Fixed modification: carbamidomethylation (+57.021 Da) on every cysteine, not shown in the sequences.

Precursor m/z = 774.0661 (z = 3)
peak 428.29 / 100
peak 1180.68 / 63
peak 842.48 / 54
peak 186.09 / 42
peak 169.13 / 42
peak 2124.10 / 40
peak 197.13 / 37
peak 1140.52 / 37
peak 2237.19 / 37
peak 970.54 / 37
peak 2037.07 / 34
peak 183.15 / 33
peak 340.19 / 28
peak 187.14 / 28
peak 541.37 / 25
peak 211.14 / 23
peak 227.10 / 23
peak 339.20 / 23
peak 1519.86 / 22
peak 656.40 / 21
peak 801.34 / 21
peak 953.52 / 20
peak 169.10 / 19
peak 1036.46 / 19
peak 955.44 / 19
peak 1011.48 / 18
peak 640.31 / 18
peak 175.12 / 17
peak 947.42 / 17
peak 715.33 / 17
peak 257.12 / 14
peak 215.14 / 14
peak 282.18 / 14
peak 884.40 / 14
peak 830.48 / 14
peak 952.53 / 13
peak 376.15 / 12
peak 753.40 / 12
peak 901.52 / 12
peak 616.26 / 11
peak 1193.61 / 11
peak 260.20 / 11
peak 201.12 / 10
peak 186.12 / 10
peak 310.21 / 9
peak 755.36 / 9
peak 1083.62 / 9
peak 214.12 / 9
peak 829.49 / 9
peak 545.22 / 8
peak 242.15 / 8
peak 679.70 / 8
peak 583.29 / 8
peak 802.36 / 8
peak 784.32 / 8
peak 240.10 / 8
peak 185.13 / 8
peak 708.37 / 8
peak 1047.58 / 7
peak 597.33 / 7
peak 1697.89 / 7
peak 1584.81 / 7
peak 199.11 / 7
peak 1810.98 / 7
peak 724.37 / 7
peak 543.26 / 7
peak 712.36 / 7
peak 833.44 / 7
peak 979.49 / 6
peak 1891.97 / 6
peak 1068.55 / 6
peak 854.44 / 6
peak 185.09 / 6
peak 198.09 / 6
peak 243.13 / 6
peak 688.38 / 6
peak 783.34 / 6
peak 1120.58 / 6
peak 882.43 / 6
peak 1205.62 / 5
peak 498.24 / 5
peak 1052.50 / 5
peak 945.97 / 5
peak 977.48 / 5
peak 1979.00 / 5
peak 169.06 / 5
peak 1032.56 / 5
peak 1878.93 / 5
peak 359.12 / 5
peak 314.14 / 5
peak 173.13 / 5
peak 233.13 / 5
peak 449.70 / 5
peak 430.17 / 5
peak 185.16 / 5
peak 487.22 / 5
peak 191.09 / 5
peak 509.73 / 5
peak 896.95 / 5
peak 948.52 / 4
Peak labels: y2 +IK 260.20, y4 +PA 428.29, y5 +I 541.37, y6 +D 656.40, y7 +W 842.48, y8 +Q 970.54, y9 +L 1083.62, y10 +P 1180.68, y13 +PLE 1519.86, b2 +NA 186.09, b3 +A 257.12, b8 801.34, b9 2+ +P 449.70, b10 +L 1011.48, b11 +E 1140.52, y8-H2O 952.53, y8-NH3 953.52, b2-NH3 169.06, b3-NH3 240.10, b8-H2O 783.34, internal IPA 282.18, internal PLQ 339.20, internal EPL 340.19, internal AGDD 359.12, internal QWD 430.17, internal PLQWD 640.31, internal PLQWDI 753.40
Suggested sequence: NAAGDDKEPLEPLQWDIPAIK
How sure: 99%
Molecular formula: C104H162N26O34
Monoisotopic mass: 2319.1747 Da
Intensity explained: 43%
Bonds covered: 13 of 20
Protein match: Thermophilic serine proteinase (SRIMR7_31970, A0ABY3Z8Z8)
Protein's organism: Streptomyces rimosus
Cleavage: one end was not made by the enzyme
Stretches of unproven order: N1-A2, G4-E8, P18-A19, I20-K21

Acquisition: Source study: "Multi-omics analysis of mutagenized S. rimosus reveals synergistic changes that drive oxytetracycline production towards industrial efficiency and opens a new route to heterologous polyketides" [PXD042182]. Sample organism: Streptomyces rimosus subsp. rimosus. Sample details: material: cells. For digestion, trypsin was used. MS used: Q Exactive HF. Note that fragments of known charge are reported as if singly charged.